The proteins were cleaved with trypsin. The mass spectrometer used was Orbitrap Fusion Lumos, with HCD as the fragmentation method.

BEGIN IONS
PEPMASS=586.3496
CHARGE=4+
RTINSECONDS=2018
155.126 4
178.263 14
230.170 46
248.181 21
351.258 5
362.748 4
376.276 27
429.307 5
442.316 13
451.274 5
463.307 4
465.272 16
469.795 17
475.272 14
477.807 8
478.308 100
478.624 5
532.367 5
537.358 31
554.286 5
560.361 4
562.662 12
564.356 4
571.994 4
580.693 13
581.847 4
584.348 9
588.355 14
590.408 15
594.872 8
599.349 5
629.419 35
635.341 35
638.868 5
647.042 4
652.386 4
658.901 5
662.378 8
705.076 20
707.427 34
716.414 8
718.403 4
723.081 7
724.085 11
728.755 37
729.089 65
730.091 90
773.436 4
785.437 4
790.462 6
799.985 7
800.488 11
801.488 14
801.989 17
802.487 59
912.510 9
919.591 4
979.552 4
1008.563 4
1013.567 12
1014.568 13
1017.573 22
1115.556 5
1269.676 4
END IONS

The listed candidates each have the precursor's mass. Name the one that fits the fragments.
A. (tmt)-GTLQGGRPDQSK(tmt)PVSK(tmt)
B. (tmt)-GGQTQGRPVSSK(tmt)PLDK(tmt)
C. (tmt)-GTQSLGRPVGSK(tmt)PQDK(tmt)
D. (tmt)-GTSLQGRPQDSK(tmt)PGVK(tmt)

Candidate D: (tmt)-GTSLQGRPQDSK(tmt)PGVK(tmt). The b and y ion matches total 4 for A, 1 for B, 8 for C and 16 for D.

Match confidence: almost certain
Explained peaks:
230.17  intact tag
376.28  y1
465.27  b7 2+
475.27  b3
532.37  y3
537.36  y6 2+
560.36  a4
571.99  b12 3+
581.85  precursor-H2O 4+
588.36  b4
594.87  y7 2+
629.42  y4
635.34  b10 2+
652.39  y14 3+
658.90  y8 2+
707.43  y9 2+
716.41  b5
773.44  b6
785.44  int. PQDSK(tmt)
912.51  b7-NH3
1269.68  b10